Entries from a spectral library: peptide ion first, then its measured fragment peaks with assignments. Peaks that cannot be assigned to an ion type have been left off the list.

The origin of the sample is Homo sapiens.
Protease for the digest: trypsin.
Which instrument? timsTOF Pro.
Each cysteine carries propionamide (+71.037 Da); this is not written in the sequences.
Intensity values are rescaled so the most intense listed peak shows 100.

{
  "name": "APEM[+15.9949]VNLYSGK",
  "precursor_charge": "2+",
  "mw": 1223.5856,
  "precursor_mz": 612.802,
  "mz": [291.164,341.181,361.154,374.140,391.198,454.229,473.205,516.250,526.236,544.244,545.284,567.309,568.276,568.772,577.283,587.249,603.795,630.291,658.297,664.330,681.358,743.375,754.333,771.366,780.424,863.463,927.451,992.503,1056.499,1089.551],
  "intensity": [11,5,6,9,8,18,8,21,6,6,33,13,13,18,100,14,12,6,7,15,52,10,15,10,27,13,32,20,31,10],
  "annotation": ["y3","y6 2+","int. M[+15.9949]VN","int. PEM[+15.9949]","int. NLY","y4","int. PEM[+15.9949]V","a5","b5-H2O","b5","y10-CH4SO 2+","y5","y10-H2O 2+","y10-NH3 2+","y10 2+","int. PEM[+15.9949]VN","precursor-H2O 2+","a6","b6","y6-NH3","y6","a7","b7-NH3","b7","y7","y8-CH4SO","y8","y9-CH4SO","y9","y10-CH4SO"]
}
Estimated probability: 99%

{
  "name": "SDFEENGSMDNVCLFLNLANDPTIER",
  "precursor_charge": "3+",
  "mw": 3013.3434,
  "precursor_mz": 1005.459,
  "mz": [304.161,479.179,514.775,571.795,608.221,615.350,628.341,628.839,730.370,779.290,844.419,866.313,898.432,915.452,1028.542,1066.512,1142.584,1226.426,1325.493,1402.717],
  "intensity": [6,11,10,7,25,48,5,7,32,9,55,5,7,100,26,5,40,11,13,8],
  "annotation": ["y2","b4","y9 2+","y10 2+","b5","y5","y11 2+","y11 2+ 13C","y6","b7","y7","b8","y8-NH3","y8","y9","y18-NH3 2+","y10","b11","b12","y12"]
}
Estimated probability: 99%

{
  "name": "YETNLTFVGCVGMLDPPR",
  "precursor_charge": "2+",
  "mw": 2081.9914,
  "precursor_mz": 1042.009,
  "mz": [369.225,376.154,394.168,430.231,593.292,621.286,704.323,785.395,851.393,852.383,887.430,895.940,951.456,968.456,1025.498,1032.990,1115.536,1214.594,1361.667],
  "intensity": [84,23,10,8,8,25,17,16,13,21,8,9,10,18,19,8,100,9,11],
  "annotation": ["y3","b3-H2O","b3","int. TNLT","a5","b5","b6-H2O","y7","b7-H2O","b7-NH3","y16-NH3 2+","y16 2+","b8-NH3","b8","b9","precursor-H2O 2+","y10","y11","y12"]
}
Estimated probability: 99%